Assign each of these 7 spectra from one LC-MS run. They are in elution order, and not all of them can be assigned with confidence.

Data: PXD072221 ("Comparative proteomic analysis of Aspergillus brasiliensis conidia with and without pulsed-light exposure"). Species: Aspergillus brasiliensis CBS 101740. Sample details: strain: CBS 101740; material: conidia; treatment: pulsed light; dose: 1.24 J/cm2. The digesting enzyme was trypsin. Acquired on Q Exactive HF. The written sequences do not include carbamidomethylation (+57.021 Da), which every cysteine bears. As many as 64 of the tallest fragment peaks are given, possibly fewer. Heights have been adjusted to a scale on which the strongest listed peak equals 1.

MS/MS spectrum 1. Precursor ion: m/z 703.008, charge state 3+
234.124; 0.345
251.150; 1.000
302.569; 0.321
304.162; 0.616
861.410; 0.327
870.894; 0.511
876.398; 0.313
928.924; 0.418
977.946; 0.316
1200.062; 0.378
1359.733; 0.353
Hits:
1. IHVQGSSANVTHTINEDER - 60%
2. none of these - 40%
Precursor neutral mass: 2106.002 Da
Assigned peaks:
234.124; 0.345 (unknown)
251.150; 1.000 (b2)
302.569; 0.321 (unknown)
304.162; 0.616 (y2)
861.410; 0.327 (unknown)
870.894; 0.511 (y16-NH3²⁺)
876.398; 0.313 (y7)
928.924; 0.418 (y17²⁺)
977.946; 0.316 (unknown)
1200.062; 0.378 (unknown)
1359.733; 0.353 (unknown)

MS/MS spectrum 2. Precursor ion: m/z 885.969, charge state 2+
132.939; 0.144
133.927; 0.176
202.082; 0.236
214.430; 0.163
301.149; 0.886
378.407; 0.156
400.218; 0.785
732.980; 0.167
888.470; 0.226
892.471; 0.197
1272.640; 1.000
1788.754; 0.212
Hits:
1. SNVVVPESAPVTGASQTK - 90%
Calculated mass: 1769.9159 Da | Explained intensity: 72% | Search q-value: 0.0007 | Precursor neutral mass: 1769.923 Da | Residues the ladder does not order: S1-N2, P6-A9, P10-K18
Assigned peaks:
132.939; 0.144 (unknown)
133.927; 0.176 (unknown)
202.082; 0.236 (b2)
214.430; 0.163 (unknown)
301.149; 0.886 (b3)
378.407; 0.156 (unknown)
400.218; 0.785 (b4)
732.980; 0.167 (unknown)
888.470; 0.226 (y9)
892.471; 0.197 (unknown)
1272.640; 1.000 (y13)
1788.754; 0.212 (unknown)

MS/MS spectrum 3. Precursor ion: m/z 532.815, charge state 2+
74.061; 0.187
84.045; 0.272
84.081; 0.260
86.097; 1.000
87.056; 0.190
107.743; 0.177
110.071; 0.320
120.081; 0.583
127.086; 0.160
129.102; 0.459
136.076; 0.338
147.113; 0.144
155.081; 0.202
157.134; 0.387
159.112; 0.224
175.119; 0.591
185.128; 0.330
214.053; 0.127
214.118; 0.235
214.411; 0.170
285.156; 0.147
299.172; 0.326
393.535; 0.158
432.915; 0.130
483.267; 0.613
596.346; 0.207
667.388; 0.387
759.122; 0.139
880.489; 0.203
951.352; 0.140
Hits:
1. ALNVAIPGGPR - 99%
Calculated mass: 1063.6138 Da | Explained intensity: 57% | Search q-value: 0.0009 | Precursor neutral mass: 1063.615 Da | Residues the ladder does not order: A1-L2, P7-P10
Assigned peaks:
74.061; 0.187 (unknown)
84.045; 0.272 (unknown)
84.081; 0.260 (unknown)
86.097; 1.000 (immonium L/I)
87.056; 0.190 (immonium N)
107.743; 0.177 (unknown)
110.071; 0.320 (unknown)
120.081; 0.583 (unknown)
127.086; 0.160 (int PG-CO)
129.102; 0.459 (unknown)
136.076; 0.338 (unknown)
147.113; 0.144 (unknown)
155.081; 0.202 (int PG)
157.134; 0.387 (a2)
159.112; 0.224 (unknown)
175.119; 0.591 (y1)
185.128; 0.330 (b2)
214.053; 0.127 (unknown)
214.118; 0.235 (int NV)
214.411; 0.170 (unknown)
285.156; 0.147 (int NVA)
299.172; 0.326 (b3)
393.535; 0.158 (unknown)
432.915; 0.130 (unknown)
483.267; 0.613 (y5)
596.346; 0.207 (y6)
667.388; 0.387 (y7)
759.122; 0.139 (unknown)
880.489; 0.203 (y9)
951.352; 0.140 (unknown)

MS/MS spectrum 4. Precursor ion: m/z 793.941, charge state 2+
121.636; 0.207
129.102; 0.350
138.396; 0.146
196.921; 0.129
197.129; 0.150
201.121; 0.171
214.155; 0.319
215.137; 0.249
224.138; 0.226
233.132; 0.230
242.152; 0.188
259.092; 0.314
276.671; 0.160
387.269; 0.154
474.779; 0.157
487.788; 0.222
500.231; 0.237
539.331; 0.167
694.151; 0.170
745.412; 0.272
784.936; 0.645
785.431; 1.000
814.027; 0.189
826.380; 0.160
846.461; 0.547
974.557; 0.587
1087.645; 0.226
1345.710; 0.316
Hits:
1. QLEELKTELSQLR - 90%
Calculated mass: 1585.8675 Da | Explained intensity: 67% | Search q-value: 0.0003 | Precursor neutral mass: 1585.867 Da | Residues the ladder does not order: Q1-L2, E8-R13
Assigned peaks:
121.636; 0.207 (unknown)
129.102; 0.350 (unknown)
138.396; 0.146 (unknown)
196.921; 0.129 (unknown)
197.129; 0.150 (unknown)
201.121; 0.171 (int LS)
214.155; 0.319 (a2)
215.137; 0.249 (unknown)
224.138; 0.226 (b2-H2O)
233.132; 0.230 (unknown)
242.152; 0.188 (b2)
259.092; 0.314 (int EE)
276.671; 0.160 (unknown)
387.269; 0.154 (unknown)
474.779; 0.157 (unknown)
487.788; 0.222 (y8²⁺)
500.231; 0.237 (b4)
539.331; 0.167 (unknown)
694.151; 0.170 (unknown)
745.412; 0.272 (y6)
784.936; 0.645 (precursor-H2O²⁺)
785.431; 1.000 (precursor-NH3²⁺)
814.027; 0.189 (unknown)
826.380; 0.160 (unknown)
846.461; 0.547 (y7)
974.557; 0.587 (y8)
1087.645; 0.226 (y9)
1345.710; 0.316 (y11)

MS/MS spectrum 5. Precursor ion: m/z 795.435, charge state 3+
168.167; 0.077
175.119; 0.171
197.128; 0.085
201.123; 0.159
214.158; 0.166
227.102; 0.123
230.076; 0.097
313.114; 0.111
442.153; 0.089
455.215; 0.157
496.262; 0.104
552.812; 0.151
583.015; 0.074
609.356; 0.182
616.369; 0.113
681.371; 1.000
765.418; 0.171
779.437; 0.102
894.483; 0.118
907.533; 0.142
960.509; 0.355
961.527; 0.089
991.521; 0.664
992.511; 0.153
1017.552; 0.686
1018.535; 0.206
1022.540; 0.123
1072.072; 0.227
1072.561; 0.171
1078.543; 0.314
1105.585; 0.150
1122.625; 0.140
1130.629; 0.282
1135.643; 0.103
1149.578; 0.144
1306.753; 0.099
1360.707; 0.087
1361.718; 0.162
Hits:
1. QLAQTRPVVELASPETLTQFR - 90%
Calculated mass: 2383.2860 Da | Explained intensity: 53% | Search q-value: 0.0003 | Precursor neutral mass: 2383.283 Da | Residues the ladder does not order: Q1-L2, A3-E10, T16-F20
Assigned peaks:
168.167; 0.077 (unknown)
175.119; 0.171 (y1)
197.128; 0.085 (int PV)
201.123; 0.159 (unknown)
214.158; 0.166 (a2)
227.102; 0.123 (int PE)
230.076; 0.097 (unknown)
313.114; 0.111 (unknown)
442.153; 0.089 (unknown)
455.215; 0.157 (unknown)
496.262; 0.104 (y8²⁺)
552.812; 0.151 (b10-H2O²⁺)
583.015; 0.074 (unknown)
609.356; 0.182 (b11-H2O²⁺)
616.369; 0.113 (unknown)
681.371; 1.000 (b6-NH3)
765.418; 0.171 (y6)
779.437; 0.102 (unknown)
894.483; 0.118 (y7)
907.533; 0.142 (unknown)
960.509; 0.355 (unknown)
961.527; 0.089 (unknown)
991.521; 0.664 (y8)
992.511; 0.153 (unknown)
1017.552; 0.686 (unknown)
1018.535; 0.206 (unknown)
1022.540; 0.123 (unknown)
1072.072; 0.227 (y19²⁺)
1072.561; 0.171 (unknown)
1078.543; 0.314 (y9)
1105.585; 0.150 (b20²⁺)
1122.625; 0.140 (b10)
1130.629; 0.282 (unknown)
1135.643; 0.103 (unknown)
1149.578; 0.144 (y10)
1306.753; 0.099 (b12)
1360.707; 0.087 (unknown)
1361.718; 0.162 (unknown)

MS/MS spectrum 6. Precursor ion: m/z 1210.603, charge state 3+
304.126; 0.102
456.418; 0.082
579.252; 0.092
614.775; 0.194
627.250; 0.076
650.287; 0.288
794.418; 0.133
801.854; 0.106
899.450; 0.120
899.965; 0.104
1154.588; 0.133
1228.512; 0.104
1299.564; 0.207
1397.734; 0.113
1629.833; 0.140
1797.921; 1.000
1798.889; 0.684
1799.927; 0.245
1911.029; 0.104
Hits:
1. EHAM(ox)AAVM(ox)NGLAAYGTVIPAGGTFLNFVSYAAGAVR - 90%
Calculated mass: 3628.7807 Da | Explained intensity: 67% | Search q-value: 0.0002 | Precursor neutral mass: 3628.787 Da | Residues the ladder does not order: E1-A6, V7-L11, Y14-V17, P19-A20, G21-L25, N26-V28, S29-R36
Assigned peaks:
304.126; 0.102 (unknown)
456.418; 0.082 (unknown)
579.252; 0.092 (b11²⁺)
614.775; 0.194 (b12²⁺)
627.250; 0.076 (b6)
650.287; 0.288 (b13²⁺)
794.418; 0.133 (y8)
801.854; 0.106 (b16-H2O²⁺)
899.450; 0.120 (y18²⁺)
899.965; 0.104 (unknown)
1154.588; 0.133 (y11)
1228.512; 0.104 (unknown)
1299.564; 0.207 (b13)
1397.734; 0.113 (y13-NH3)
1629.833; 0.140 (y16)
1797.921; 1.000 (y18)
1798.889; 0.684 (unknown)
1799.927; 0.245 (unknown)
1911.029; 0.104 (y19)

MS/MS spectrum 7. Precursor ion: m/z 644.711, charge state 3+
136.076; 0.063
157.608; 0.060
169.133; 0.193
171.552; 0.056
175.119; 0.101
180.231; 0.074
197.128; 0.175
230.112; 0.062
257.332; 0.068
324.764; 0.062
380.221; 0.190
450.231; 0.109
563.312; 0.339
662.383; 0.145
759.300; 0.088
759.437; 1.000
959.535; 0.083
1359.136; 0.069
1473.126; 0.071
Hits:
1. AASFVLLSALSIPVISTSR - 90%
Calculated mass: 1931.1092 Da | Explained intensity: 77% | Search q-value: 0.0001 | Precursor neutral mass: 1931.111 Da | Residues the ladder does not order: A1-S3, F4-I12, S16-S18
Assigned peaks:
136.076; 0.063 (unknown)
157.608; 0.060 (unknown)
169.133; 0.193 (int PV-CO)
171.552; 0.056 (unknown)
175.119; 0.101 (y1)
180.231; 0.074 (unknown)
197.128; 0.175 (int PV)
230.112; 0.062 (b3)
257.332; 0.068 (unknown)
324.764; 0.062 (unknown)
380.221; 0.190 (y7²⁺)
450.231; 0.109 (y4)
563.312; 0.339 (y5)
662.383; 0.145 (y6)
759.300; 0.088 (unknown)
759.437; 1.000 (y7)
959.535; 0.083 (unknown)
1359.136; 0.069 (unknown)
1473.126; 0.071 (unknown)